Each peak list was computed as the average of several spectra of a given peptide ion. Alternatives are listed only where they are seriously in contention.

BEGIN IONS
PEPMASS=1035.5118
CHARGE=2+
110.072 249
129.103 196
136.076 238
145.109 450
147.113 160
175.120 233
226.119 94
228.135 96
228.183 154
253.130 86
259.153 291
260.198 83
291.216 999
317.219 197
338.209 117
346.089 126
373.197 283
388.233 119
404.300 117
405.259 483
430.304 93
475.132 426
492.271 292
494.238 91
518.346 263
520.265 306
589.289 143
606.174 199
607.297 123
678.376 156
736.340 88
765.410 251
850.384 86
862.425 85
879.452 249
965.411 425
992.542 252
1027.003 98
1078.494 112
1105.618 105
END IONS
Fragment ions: intact tag 145.109, int. LN 228.135, b1 259.153, y1 291.216, b2 373.197, y2-NH3 388.233, y2 405.259, a3 492.271, y3 518.346, b3 520.265, b4-H2O 589.289, b4 607.297, y4 678.376, b5 736.340, y5 765.410, b6 850.384, y6-NH3 862.425, y6 879.452, b7 965.411, y7 992.542, precursor-NH3(2+) 1027.003, b8 1078.494, y8 1105.618
Likeliest peptide: [iTRAQ4plex]-NNFSENDILNSC[Carbamidomethyl]INK[iTRAQ4plex], 0.99
Modified residues: an iTRAQ 4-plex tag on the N-terminus, carbamidomethylation on C12 and an iTRAQ 4-plex tag on K15
Chemical formula: C81[13C]6H140N24[15N]2O30S
Theoretical neutral mass: 2069.0091 Da
Explained intensity: 67%
Cleavages seen: 14 of 14
Order not shown by the fragments: none

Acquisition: Organism(s): Plasmodium falciparum. Peptides were fragmented with HCD.